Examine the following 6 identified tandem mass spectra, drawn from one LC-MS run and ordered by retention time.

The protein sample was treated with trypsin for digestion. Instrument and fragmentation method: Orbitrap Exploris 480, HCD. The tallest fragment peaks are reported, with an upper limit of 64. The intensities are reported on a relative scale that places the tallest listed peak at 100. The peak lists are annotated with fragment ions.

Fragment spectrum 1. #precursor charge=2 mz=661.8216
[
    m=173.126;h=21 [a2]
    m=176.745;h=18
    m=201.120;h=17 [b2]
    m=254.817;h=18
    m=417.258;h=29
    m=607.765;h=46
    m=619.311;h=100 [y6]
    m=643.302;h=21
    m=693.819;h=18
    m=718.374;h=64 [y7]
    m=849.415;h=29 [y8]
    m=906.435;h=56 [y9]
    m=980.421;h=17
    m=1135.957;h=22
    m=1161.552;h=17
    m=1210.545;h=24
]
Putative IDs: {"LSSEGMVGQTSAR": 0.90}
Error: -0.7 ppm
Explained intensity: 55%

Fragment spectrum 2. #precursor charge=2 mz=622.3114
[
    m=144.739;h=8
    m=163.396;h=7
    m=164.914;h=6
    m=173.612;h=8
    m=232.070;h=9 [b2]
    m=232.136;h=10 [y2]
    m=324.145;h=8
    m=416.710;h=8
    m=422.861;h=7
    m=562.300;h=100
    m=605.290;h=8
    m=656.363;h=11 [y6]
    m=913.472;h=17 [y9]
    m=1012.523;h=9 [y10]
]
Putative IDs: {"AC[Carbamidomethyl]VDAAPVIDGR": 0.90}
Error: +4.5 ppm
Explained intensity: 26%

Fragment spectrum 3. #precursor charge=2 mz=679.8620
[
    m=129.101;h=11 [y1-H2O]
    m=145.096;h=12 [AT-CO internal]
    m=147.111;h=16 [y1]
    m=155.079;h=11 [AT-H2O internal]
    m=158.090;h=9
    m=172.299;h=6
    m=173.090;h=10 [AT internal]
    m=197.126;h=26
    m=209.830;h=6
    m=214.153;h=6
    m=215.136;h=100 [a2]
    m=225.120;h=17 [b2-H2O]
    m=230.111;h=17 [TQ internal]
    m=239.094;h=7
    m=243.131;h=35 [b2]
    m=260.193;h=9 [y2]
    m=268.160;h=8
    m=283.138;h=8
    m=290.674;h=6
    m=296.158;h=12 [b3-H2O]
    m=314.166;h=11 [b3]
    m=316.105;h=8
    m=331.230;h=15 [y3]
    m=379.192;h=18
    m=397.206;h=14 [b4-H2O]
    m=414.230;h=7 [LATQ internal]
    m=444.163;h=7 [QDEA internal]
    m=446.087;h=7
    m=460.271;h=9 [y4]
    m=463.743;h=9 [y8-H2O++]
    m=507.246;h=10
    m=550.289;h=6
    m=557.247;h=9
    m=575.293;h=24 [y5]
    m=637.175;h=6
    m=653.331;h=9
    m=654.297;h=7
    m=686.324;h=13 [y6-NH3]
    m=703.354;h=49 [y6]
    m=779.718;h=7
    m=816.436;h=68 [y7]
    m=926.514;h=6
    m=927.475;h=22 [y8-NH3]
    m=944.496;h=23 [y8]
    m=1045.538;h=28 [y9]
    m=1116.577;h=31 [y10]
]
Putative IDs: {"ELATQIQDEALK": 0.95}
Error: +0.4 ppm
Explained intensity: 77%

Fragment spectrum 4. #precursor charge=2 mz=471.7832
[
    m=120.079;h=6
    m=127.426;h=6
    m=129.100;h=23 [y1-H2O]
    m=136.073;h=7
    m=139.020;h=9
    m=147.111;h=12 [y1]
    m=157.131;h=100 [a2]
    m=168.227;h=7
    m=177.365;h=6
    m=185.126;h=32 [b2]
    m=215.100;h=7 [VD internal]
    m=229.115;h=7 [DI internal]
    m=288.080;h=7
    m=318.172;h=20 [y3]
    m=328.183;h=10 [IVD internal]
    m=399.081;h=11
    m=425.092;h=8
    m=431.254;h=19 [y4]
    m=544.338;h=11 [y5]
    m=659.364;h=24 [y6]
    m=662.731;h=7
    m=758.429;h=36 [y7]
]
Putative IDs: {"AIVDIIGNK": 0.99}
Error: -2.9 ppm
Explained intensity: 80%

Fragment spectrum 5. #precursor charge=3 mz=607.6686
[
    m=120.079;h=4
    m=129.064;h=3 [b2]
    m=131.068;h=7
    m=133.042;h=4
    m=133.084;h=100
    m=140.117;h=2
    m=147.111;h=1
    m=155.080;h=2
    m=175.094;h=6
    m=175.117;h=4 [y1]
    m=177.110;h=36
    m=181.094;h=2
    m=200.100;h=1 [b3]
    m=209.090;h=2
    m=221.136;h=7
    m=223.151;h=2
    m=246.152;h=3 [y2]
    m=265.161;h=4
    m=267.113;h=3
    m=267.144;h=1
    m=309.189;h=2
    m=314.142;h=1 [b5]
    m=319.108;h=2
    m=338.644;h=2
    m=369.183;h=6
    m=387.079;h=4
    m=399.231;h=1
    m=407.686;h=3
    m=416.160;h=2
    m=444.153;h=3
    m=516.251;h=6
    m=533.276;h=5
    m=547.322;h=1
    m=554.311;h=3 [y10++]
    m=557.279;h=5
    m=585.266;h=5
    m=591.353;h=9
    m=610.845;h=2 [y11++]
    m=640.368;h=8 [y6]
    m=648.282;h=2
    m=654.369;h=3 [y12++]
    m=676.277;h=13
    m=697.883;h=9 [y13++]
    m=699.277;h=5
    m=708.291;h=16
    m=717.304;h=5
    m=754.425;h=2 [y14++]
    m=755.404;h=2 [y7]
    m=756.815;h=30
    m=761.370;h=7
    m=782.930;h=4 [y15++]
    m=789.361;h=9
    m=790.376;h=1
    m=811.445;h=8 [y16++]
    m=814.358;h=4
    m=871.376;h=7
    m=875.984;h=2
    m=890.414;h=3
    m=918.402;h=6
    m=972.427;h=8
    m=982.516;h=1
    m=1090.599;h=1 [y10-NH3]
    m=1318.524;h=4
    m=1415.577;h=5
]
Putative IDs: {"AGAGGISSLPVRDPLPSAR": 0.90}
Error: -3.6 ppm
Explained intensity: 13%

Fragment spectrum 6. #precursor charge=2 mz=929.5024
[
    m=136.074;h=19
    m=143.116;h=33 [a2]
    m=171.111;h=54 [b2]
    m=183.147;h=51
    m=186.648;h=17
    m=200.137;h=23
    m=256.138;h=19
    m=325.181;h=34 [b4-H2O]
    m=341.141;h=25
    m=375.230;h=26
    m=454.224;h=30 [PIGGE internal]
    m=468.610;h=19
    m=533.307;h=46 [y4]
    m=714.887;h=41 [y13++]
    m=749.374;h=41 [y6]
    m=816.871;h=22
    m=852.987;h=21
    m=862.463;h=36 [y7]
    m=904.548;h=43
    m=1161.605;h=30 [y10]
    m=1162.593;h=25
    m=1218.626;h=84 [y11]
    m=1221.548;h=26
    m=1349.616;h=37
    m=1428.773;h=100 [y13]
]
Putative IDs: {"AVATSPIGGEILTDC[Carbamidomethyl]LIK": 0.90}
Error: -0.8 ppm
Explained intensity: 59%